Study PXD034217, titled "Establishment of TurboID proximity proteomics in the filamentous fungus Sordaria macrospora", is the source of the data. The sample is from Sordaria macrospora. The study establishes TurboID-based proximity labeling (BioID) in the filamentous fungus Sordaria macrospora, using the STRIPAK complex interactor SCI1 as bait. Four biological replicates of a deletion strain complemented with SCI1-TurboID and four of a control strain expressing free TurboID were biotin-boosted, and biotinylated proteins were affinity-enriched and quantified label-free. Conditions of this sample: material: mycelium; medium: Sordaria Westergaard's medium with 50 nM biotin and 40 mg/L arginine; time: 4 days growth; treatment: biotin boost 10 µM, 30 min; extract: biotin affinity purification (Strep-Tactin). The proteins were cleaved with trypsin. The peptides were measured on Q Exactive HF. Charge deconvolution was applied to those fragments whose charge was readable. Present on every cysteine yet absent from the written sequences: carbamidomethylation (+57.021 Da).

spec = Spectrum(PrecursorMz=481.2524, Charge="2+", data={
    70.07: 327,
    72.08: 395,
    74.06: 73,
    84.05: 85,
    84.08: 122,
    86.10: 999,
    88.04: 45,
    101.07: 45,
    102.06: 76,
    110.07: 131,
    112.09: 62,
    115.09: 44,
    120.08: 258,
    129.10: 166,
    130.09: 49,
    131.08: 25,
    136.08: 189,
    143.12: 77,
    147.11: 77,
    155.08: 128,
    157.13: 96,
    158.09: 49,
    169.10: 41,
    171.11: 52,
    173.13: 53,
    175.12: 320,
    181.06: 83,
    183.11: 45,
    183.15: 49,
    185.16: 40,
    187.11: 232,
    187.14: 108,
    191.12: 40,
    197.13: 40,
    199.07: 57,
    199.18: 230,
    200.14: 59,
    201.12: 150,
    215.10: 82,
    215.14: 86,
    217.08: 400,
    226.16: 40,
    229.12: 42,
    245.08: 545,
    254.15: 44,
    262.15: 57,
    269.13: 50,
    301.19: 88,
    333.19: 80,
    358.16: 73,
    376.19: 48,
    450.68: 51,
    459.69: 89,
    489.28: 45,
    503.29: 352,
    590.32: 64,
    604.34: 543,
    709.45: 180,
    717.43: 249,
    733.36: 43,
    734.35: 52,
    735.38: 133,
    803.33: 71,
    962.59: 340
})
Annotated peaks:
mz,ion
175.12,y1
262.15,y2
333.19,y3
503.29,y5
604.34,y6
717.43,y7
245.08,b2
358.16,b3
158.09,y1-NH3
88.04,a1
217.08,a2
143.12,internal GL-CO
171.11,internal GL
187.14,internal LT-CO
197.13,internal LT-H2O
215.14,internal LT
74.06,immonium T
84.05,immonium E-H2O
86.10,immonium L/I
102.06,immonium E
112.09,immonium R-NH3
Shortlist:
1. DELTGLASR [0.99]
Formula: C39H68N12O16; Calculated mass: 960.4876 Da; Error: +2.7 ppm; Share of listed intensity explained: 49%; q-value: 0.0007; From protein: Protein YIP (SMACR_00982, A0A8S8ZHH6); Position in protein: 142-150; Protein's organism: Sordaria macrospora; Observed mass: 960.490 Da; Order not fixed by the main ion series: D1-E2, G5-L6